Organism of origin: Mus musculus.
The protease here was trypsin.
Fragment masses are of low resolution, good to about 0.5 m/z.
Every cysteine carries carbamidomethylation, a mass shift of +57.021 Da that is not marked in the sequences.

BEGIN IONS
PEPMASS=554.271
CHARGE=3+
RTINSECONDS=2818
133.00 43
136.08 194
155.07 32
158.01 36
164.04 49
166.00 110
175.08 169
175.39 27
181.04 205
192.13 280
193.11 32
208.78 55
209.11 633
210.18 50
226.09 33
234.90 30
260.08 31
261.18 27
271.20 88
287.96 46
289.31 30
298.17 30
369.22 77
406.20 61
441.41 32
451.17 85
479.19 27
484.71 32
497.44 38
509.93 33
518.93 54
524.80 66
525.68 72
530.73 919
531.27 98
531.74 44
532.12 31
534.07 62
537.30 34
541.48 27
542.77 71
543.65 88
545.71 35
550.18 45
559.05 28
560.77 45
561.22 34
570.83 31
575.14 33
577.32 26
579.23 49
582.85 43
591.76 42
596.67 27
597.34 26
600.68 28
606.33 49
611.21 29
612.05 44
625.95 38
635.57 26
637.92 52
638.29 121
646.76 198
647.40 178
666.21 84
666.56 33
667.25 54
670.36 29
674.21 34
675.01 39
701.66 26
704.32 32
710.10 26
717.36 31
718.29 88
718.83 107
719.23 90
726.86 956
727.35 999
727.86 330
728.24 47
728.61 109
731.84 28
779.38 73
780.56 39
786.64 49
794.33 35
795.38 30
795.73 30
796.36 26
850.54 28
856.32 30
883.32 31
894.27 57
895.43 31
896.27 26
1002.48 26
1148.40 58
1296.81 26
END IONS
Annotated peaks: 175.08 (y1 +R) | 451.17 (y3 +YI) | 579.23 (y4 +Q) | 666.21 (y5 +S) | 779.38 (y6 +L) | 582.85 (y9²⁺ +NRD) | 646.76 (y10²⁺ +Q) | 727.35 (y11²⁺ +C) | 530.73 (y12³⁺ +H) | 209.11 (b2 +AH) | 369.22 (b3 +C) | 611.21 (b5 +QN) | 271.20 (y2-NH3) | 181.04 (a2) | 638.29 (y10-NH3²⁺ or y10-H2O²⁺) | 718.29 (y11-NH3²⁺ or y11-H2O²⁺) | 136.08 (Imm-Y) | 780.56 (y6 M+1)
Leading candidate: AHCQNRDLSQYIR (confident, 99%)
Calculated mass: 1659.7900 Da
Intensity explained: 45%
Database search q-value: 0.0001
Protein match: Lysozyme C-2 (Lyz2, P08905)
Location: 132-144
Precursor neutral mass: 1659.791 Da